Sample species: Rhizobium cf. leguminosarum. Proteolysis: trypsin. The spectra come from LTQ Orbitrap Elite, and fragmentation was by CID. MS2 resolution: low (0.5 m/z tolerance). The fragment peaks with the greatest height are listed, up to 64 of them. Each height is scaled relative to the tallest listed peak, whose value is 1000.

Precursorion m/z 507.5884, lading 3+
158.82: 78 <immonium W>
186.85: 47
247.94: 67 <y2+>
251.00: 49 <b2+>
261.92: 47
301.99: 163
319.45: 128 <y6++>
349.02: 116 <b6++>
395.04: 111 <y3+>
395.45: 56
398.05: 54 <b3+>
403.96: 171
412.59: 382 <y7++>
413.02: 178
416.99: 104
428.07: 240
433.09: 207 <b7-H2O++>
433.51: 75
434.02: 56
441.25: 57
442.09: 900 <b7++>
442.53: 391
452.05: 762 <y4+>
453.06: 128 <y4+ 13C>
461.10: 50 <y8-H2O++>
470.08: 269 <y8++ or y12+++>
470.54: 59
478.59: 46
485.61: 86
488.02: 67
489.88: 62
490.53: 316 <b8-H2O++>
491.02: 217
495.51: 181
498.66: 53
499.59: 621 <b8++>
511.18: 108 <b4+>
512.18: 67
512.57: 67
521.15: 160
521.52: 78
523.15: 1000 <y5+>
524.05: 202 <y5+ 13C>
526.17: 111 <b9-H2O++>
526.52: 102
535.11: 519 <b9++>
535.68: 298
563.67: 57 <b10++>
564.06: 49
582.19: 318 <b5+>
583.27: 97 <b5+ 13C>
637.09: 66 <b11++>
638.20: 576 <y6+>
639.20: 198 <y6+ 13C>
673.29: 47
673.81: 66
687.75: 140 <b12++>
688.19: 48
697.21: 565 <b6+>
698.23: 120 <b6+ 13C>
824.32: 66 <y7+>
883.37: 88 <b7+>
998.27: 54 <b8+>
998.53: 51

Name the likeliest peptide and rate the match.
IHFLADWDAGFTK, 99%

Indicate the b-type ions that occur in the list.
b2, b3, b4, b5, b6, b7, b8, b9, b10, b11 and b12.